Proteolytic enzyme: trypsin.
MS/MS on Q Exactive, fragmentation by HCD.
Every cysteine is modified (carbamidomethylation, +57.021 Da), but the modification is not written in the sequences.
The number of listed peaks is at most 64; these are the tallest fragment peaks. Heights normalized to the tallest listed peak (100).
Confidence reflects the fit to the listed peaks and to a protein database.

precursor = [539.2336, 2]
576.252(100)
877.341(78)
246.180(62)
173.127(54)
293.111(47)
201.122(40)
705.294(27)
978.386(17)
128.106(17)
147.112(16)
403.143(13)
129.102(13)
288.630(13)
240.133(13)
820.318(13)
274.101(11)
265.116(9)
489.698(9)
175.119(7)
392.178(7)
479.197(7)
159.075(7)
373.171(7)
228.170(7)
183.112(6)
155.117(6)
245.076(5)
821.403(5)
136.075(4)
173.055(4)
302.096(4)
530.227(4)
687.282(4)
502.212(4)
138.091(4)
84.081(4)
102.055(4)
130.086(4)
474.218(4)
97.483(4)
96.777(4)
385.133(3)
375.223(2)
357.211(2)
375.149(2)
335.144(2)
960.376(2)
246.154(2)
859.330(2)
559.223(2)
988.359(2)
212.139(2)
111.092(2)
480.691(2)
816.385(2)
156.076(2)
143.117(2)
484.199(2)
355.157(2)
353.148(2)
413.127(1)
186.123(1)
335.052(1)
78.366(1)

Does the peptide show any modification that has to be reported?
No modifications to list.

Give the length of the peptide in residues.
10 residues.

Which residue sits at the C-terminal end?
Arginine, written R.

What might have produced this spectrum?
VTGDEPGSCR
Confidence: high, 99%

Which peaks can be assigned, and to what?
  175.119 y1
  335.144 y2
  479.197 y4
  576.252 y5
  288.630 y5++
  705.294 y6
  353.148 y6++
  820.318 y7
  877.341 y8
  978.386 y9
  489.698 y9++
  201.122 b2
  373.171 b4
  502.212 b5
  559.223 y5-NH3
  687.282 y6-H2O
  859.330 y8-H2O
  960.376 y9-H2O
  480.691 y9-H2O++
  183.112 b2-H2O
  240.133 b3-H2O
  355.157 b4-H2O
  484.199 b5-H2O
  173.127 a2
  474.218 a5
  530.227 parent-H2O++
  159.075 int(TG)
  173.055 int(GD)
  245.076 int(DE)
  274.101 int(TGD)
  302.096 int(GDE)
  403.143 int(TGDE)
  102.055 imm. E

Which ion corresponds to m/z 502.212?
m/z 502.212: b5, the first 5 residues (VTGDE), charge 1+.

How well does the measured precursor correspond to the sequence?
The expected m/z is 539.2351, making the error -2.8 ppm.

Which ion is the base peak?
The signal at m/z 576.252 is annotated y5: the last 5 residues (PGSCR), charge 1+.

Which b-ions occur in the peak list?
b2, b4 and b5.